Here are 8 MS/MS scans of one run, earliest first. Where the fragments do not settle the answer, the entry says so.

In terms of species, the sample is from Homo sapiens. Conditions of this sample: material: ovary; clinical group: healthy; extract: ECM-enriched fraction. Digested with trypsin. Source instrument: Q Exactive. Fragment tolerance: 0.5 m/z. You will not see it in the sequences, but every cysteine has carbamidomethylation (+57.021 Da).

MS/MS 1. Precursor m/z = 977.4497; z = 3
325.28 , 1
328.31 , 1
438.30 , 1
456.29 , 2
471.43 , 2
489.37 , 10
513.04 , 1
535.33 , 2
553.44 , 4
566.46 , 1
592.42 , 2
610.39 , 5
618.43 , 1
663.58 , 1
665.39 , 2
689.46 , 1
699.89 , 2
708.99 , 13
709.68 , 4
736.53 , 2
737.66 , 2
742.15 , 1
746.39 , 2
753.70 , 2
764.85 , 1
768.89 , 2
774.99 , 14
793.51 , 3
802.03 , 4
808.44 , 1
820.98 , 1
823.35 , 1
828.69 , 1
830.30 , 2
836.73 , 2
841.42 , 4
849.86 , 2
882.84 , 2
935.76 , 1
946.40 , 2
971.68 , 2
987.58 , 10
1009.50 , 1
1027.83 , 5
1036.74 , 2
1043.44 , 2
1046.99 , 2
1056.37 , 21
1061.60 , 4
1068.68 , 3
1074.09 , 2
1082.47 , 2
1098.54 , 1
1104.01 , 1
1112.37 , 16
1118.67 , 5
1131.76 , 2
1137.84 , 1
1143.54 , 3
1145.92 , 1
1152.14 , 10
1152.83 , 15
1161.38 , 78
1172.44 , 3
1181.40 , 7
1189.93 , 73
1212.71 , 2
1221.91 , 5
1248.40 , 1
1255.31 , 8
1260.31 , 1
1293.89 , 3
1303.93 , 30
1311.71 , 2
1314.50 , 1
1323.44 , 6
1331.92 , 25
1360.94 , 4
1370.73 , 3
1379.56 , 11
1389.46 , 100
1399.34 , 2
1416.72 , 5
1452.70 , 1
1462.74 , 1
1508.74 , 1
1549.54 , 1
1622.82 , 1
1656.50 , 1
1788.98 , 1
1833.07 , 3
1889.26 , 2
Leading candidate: GPP(ox)GPMGPP(ox)GLAGP(ox)PGESGREGAP(ox)GAEGSP(ox)GR
Probability: 35%
Next best: GP(ox)PGPMGPP(ox)GLAGPP(ox)GESGREGAP(ox)GAEGSP(ox)GR (35%)
Peaks accounted for (top candidate):
489.37  y5
553.44  b6
592.42  b7-H2O
610.39  b7
665.39  y14^2
708.99  y15^2
987.58  y11
1036.74  b23^2
1056.37  y23^2
1061.60  b12
1112.37  y24^2 or b25-H2O^2
1118.67  b13
1152.14  y25-H2O^2
1152.83  y25-NH3^2
1161.38  y25^2
1189.93  y26^2
1212.71  b27-H2O^2
1221.91  b27^2
1255.31  y27^2
1293.89  b29^2
1303.93  y28^2
1323.44  y29-H2O^2
1331.92  y29^2
1416.72  y15

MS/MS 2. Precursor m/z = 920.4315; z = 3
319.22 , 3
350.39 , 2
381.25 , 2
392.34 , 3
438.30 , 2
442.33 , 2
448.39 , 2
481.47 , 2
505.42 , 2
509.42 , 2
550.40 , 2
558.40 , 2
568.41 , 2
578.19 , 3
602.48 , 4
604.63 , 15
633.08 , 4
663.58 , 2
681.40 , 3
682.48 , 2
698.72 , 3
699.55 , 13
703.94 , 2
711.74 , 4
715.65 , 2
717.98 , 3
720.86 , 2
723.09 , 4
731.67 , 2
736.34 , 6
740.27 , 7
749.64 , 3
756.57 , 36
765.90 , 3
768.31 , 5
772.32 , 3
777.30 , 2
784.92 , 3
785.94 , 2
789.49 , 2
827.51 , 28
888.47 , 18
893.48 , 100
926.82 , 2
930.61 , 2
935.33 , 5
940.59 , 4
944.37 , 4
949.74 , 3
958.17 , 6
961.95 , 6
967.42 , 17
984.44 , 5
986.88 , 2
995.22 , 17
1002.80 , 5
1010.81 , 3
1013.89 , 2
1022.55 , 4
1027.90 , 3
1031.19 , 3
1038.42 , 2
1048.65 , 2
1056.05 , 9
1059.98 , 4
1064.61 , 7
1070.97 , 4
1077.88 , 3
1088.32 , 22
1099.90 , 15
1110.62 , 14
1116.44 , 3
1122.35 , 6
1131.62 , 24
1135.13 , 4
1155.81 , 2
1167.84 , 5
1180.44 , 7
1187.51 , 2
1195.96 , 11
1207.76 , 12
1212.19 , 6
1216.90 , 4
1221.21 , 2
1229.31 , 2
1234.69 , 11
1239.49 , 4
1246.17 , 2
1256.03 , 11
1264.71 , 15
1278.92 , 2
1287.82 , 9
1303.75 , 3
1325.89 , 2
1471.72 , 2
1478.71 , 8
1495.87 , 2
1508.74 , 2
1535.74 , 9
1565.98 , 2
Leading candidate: QGPSGASGERGPP(ox)GP(ox)MGPP(ox)GLAGPPGESGR
Probability: 55%
Next best: QGPSGASGERGPP(ox)GPM(ox)GPP(ox)GLAGPPGESGR (10%)
Peaks accounted for (top candidate):
319.22  y3
568.41  b7-NH3
602.48  y6
604.63  y13^2
681.40  y7-H2O
682.48  y7-H2O iso1
699.55  y7
756.57  y8
827.51  y9
888.47  y19^2
940.59  y10
967.42  b21^2 or b11-NH3
995.22  y21^2
1002.80  b22^2
1031.19  b23^2
1064.61  b12-NH3
1088.32  y23^2
1110.62  y12
1131.62  y24^2
1195.96  y26^2
1207.76  y13
1234.69  b14-NH3
1256.03  b28-H2O^2 or b28-NH3^2
1264.71  y14
1287.82  y28^2
1478.71  b16-NH3
1535.74  b17-NH3
1565.98  y17

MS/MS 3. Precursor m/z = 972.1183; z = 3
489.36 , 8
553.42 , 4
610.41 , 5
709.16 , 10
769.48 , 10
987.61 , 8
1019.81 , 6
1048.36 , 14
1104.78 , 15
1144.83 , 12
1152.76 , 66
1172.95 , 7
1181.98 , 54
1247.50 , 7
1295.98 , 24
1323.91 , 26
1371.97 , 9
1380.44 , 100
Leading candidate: GPP(ox)GPMGPP(ox)GLAGPPGESGREGAP(ox)GAEGSP(ox)GR
Probability: 20%
Next best: GPP(ox)GPMGPP(ox)GLAGPP(ox)GESGREGAPGAEGSP(ox)GR (5%); GPP(ox)GPMGPPGLAGPP(ox)GESGREGAP(ox)GAEGSP(ox)GR (5%)
Peaks accounted for (top candidate):
489.36  y5
553.42  b6
610.41  b7
709.16  y15^2
769.48  y25^3
987.61  y11
1048.36  y23^2
1104.78  y24^2 or b25-H2O^2
1152.76  y25^2
1172.95  y26-H2O^2
1181.98  y26^2
1247.50  y27^2
1295.98  y28^2
1323.91  y29^2
1371.97  y30-H2O^2
1380.44  y30^2

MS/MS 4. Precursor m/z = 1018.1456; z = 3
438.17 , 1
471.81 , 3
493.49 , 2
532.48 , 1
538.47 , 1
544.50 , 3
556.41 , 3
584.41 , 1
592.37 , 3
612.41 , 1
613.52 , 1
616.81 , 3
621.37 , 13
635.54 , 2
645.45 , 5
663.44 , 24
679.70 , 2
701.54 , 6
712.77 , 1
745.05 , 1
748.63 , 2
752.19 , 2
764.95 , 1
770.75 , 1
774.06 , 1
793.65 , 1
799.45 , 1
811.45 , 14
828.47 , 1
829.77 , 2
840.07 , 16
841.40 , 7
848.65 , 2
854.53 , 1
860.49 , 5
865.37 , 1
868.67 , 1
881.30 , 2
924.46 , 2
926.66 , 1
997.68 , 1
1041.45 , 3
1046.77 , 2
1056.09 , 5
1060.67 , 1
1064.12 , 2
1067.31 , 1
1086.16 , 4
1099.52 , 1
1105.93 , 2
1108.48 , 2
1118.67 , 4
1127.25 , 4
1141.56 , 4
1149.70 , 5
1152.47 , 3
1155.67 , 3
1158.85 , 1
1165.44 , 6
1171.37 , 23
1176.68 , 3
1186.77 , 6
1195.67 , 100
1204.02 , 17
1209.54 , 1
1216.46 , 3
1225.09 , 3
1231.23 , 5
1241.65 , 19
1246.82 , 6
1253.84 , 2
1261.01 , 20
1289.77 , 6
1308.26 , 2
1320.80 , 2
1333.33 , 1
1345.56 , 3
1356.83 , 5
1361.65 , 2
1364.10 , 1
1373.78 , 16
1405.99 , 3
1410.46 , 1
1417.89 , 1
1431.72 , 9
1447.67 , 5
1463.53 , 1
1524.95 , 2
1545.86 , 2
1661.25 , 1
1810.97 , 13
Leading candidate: GLP(ox)GPPGAPGPQGFQGPPGEP(ox)GEP(ox)GASGPMGPR
Probability: 35%
Peaks accounted for:
471.81  y10^2
592.37  b7
621.37  y13^2
645.45  b8-H2O
663.44  b8
701.54  y7
811.45  y17^2 or y9-H2O
840.07  y18^2
924.46  y10-H2O
1056.09  b23^2
1118.67  y23^2
1176.68  b26^2
1186.77  y25-H2O^2
1195.67  y25^2
1231.23  y26^2
1241.65  y13
1246.82  b14
1308.26  y28^2
1431.72  b16

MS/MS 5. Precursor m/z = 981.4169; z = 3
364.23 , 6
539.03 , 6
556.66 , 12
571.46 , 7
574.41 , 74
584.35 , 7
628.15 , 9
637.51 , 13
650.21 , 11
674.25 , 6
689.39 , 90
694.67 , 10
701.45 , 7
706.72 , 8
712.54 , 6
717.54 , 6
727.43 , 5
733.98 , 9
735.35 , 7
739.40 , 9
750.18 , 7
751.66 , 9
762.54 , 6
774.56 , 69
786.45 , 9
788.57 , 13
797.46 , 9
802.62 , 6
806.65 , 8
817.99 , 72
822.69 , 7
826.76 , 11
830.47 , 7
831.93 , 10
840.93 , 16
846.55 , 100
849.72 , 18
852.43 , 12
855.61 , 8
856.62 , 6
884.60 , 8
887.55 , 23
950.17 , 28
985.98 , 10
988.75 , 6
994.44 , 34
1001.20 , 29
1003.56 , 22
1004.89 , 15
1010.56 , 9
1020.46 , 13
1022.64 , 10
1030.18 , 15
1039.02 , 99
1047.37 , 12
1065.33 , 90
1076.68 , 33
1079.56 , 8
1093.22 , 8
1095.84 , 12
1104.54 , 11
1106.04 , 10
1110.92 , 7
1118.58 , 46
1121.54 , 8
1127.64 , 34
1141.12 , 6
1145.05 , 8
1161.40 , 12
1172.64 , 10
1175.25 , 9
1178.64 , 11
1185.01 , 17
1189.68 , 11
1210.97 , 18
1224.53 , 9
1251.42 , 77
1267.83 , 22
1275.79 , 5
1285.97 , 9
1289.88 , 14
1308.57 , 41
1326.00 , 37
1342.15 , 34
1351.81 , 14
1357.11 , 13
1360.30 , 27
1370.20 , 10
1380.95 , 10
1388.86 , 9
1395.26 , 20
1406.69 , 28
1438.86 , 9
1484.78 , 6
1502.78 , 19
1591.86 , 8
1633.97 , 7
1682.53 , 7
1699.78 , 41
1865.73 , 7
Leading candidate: (carb)-SQCCSSLGAAWGSPCTLCQVDPICGK
Probability: 80%
Peaks accounted for:
364.23  y3
539.03  y9^2
574.41  y5
689.39  y6
735.35  b6-H2O
774.56  y13^2
788.57  y7
817.99  y14^2
826.76  b15^2
846.55  y15^2
994.44  b9
1010.56  y18^2
1030.18  y19-H2O^2
1039.02  y19^2
1047.37  b10-H2O
1065.33  b10
1076.68  y9
1095.84  y20^2
1118.58  b20-H2O^2
1127.64  b20^2
1172.64  y10-NH3
1185.01  b21^2
1189.68  y10
1224.53  b22-H2O^2
1251.42  b11
1308.57  b12
1370.20  b24^2
1406.69  y25^2

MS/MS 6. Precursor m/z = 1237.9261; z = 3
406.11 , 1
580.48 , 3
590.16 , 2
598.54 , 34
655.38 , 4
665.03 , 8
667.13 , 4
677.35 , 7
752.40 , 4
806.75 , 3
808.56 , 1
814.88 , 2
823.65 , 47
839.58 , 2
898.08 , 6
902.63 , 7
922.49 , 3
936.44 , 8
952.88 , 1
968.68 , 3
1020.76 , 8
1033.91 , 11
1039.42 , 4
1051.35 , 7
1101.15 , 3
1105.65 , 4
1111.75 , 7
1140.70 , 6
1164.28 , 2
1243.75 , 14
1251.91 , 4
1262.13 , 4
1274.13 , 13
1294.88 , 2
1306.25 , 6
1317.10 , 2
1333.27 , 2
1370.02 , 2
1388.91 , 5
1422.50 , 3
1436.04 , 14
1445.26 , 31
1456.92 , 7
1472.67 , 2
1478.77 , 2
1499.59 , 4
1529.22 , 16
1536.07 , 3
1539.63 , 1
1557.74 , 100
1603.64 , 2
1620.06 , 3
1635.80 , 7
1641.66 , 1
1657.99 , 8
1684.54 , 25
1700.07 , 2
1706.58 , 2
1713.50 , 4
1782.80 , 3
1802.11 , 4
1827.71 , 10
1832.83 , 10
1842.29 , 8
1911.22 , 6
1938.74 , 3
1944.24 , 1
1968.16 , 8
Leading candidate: TGDAGPVGPP(ox)GP(ox)PGP(ox)P(ox)GPPGPPSAGFDFSFLPQPPQEK
Probability: 10%
Next best: TGDAGPVGPP(ox)GPP(ox)GP(ox)PGPPGPP(ox)SAGFDFSFLPQPPQEK (5%); TGDAGPVGPP(ox)GP(ox)PGPP(ox)GPPGPP(ox)SAGFDFSFLPQPPQEK (5%); TGDAGPVGPP(ox)GP(ox)PGP(ox)PGPP(ox)GPPSAGFDFSFLPQPPQEK (5%)
Peaks accounted for (top candidate):
598.54  y5
655.38  b8
752.40  b9
823.65  y7
898.08  y16^2
922.49  b11
1111.75  y21-H2O^2
1306.25  b29-H2O^2
1388.91  b30^2
1445.26  b31^2
1529.22  y30^2
1557.74  y31^2 or b33^2
1620.06  y14-NH3
1684.54  y34^2

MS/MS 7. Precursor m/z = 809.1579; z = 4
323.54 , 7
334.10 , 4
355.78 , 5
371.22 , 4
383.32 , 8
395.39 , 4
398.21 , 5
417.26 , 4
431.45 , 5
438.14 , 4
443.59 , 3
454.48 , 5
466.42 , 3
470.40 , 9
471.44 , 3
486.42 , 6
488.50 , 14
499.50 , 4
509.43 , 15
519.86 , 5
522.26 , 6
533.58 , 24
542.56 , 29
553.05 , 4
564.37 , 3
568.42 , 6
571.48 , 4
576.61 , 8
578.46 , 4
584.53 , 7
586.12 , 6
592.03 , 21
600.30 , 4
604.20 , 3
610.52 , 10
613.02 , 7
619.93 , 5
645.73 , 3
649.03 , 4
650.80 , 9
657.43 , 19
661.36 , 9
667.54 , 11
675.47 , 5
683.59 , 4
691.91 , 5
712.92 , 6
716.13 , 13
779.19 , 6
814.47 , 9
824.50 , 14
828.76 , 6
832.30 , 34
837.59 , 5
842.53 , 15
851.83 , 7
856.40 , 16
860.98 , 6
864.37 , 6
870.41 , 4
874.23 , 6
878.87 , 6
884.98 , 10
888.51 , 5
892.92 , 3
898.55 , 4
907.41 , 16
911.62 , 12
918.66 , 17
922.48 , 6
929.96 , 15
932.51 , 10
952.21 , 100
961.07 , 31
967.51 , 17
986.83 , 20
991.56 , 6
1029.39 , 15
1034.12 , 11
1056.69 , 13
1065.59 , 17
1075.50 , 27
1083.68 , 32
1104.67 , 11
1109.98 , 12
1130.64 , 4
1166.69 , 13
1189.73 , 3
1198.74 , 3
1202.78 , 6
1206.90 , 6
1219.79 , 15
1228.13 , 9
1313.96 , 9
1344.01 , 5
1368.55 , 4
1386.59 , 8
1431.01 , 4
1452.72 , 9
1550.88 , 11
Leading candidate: VTYMTAQGDPEEEVIGTVMVPGSQNNLLLK
Probability: 90%
Peaks accounted for:
486.42  y4
542.56  y10^2
592.03  y11^2
657.43  y12^2
667.54  b6
824.50  y7-H2O or a8
832.30  b15^2
842.53  y7 or y16^2
860.98  b16^2
911.62  b17^2 or y8-H2O
952.21  b18-H2O^2
961.07  b18^2
967.51  b9
986.83  y9
1065.59  y10-H2O
1083.68  y10
1313.96  y12
1550.88  b14

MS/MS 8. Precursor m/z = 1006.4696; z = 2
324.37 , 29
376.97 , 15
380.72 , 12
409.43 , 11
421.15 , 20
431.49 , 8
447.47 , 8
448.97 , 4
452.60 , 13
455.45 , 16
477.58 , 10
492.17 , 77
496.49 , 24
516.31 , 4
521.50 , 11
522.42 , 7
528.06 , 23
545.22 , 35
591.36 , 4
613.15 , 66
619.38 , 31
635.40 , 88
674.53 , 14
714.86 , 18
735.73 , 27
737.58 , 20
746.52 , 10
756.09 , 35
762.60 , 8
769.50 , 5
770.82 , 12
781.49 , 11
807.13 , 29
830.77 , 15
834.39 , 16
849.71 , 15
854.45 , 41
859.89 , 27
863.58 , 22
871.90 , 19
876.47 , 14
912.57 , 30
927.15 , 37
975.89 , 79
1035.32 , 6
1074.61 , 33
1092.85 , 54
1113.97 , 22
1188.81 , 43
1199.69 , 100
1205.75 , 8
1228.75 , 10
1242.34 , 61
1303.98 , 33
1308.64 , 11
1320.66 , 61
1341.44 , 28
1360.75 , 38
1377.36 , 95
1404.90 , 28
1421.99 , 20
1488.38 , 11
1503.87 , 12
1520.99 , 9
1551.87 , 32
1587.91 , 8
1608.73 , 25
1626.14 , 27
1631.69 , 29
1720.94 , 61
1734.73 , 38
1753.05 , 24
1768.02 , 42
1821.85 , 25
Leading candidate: (carb)-TFAEVTDLDNEVNNM(ox)LK
Probability: 85%
Peaks accounted for:
492.17  b4
521.50  y4
591.36  b5
635.40  y5
674.53  b6-H2O
863.58  y7
1035.32  b9
1092.85  y9
1205.75  y10
1320.66  y11
1520.99  y13
1720.94  y15
1734.73  b15-H2O